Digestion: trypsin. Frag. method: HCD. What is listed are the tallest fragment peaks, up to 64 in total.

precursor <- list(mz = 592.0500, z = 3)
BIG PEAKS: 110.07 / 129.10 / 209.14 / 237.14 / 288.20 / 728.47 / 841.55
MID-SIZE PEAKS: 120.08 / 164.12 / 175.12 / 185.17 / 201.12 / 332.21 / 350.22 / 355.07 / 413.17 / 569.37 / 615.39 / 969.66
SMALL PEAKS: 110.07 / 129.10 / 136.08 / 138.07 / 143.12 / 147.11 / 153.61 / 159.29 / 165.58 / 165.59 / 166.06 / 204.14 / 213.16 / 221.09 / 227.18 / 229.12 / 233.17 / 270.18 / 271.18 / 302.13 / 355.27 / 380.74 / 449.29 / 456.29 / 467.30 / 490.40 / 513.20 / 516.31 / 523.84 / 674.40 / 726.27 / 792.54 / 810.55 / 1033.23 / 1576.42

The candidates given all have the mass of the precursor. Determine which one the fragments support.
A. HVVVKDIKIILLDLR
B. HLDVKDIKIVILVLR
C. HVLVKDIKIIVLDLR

C, namely HVLVKDIKIIVLDLR.

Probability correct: 99%
Assigned peaks: [(110.07, "b2-H2O++"), (110.07, "imm H"), (175.12, "y1"), (185.17, "int VL-CO"), (201.12, "int DI-CO"), (209.14, "a2"), (213.16, "int VL"), (227.18, "int II"), (229.12, "int DI"), (237.14, "b2"), (271.18, "y2-NH3"), (288.20, "y2"), (332.21, "b3-H2O"), (350.22, "b3"), (355.27, "int IKI"), (449.29, "b4"), (467.30, "b8++"), (516.31, "y4"), (523.84, "b9++"), (615.39, "y5"), (674.40, "b6-H2O"), (728.47, "y6"), (841.55, "y7"), (969.66, "y8")]